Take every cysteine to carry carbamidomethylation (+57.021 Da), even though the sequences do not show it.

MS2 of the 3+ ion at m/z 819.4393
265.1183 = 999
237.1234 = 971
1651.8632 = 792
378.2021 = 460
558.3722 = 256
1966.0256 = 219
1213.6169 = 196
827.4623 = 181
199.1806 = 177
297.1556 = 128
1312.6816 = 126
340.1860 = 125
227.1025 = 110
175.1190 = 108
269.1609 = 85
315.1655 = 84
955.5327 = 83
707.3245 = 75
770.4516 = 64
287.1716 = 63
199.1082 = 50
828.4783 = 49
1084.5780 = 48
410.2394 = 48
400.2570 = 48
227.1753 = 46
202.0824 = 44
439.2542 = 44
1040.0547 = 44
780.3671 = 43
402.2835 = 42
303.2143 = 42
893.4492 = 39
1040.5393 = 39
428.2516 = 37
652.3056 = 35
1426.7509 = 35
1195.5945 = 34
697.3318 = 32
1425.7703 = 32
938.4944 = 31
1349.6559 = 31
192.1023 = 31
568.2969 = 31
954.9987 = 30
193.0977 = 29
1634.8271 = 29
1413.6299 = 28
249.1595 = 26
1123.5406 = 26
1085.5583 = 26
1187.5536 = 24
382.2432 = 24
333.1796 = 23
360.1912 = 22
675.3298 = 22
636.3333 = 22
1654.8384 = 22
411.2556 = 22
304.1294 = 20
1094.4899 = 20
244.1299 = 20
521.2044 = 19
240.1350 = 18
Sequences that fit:
1. TYLIGGSIPELVEEQGPDGVVKR: near certain, 99%
Monoisotopic mass: 2455.2959 Da; Precursor error: +0.1 ppm; Share of listed intensity explained: 78%; Bonds covered: 15 of 22; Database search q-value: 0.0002; Taxon: Verticillium dahliae; Observed mass: 2455.296 Da
Explained peaks: 175.1190 y1, 303.2143 y2, 402.2835 y3, 558.3722 y5, 770.4516 y7, 955.5327 y9, 1084.5780 y10, 1213.6169 y11, 1312.6816 y12, 1425.7703 y13, 1651.8632 y15, 954.9987 y18^2, 1966.0256 y19, 1040.0547 y20^2, 265.1183 b2, 378.2021 b3, 1634.8271 y15-17, 360.1912 b3-18, 237.1234 a2, 199.1082 internal-PE-28, 199.1806 internal-LI-28, 202.0824 internal-GGS, 227.1025 internal-PE, 227.1753 internal-LI, 315.1655 internal-IGGS, 340.1860 internal-IPE, 439.2542 internal-PELV, 568.2969 internal-PELVE

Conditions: The sample material stems from Verticillium dahliae JR2. Conditions of this sample: strain: JR2; material: mycelium; medium: potato dextrose medium; time: 5 days growth; extract: GFP-Trap pull-down eluate. Digestion enzyme: trypsin. Mass spectrometer: Q Exactive HF. Charge deconvolution was applied to those fragments whose charge was readable.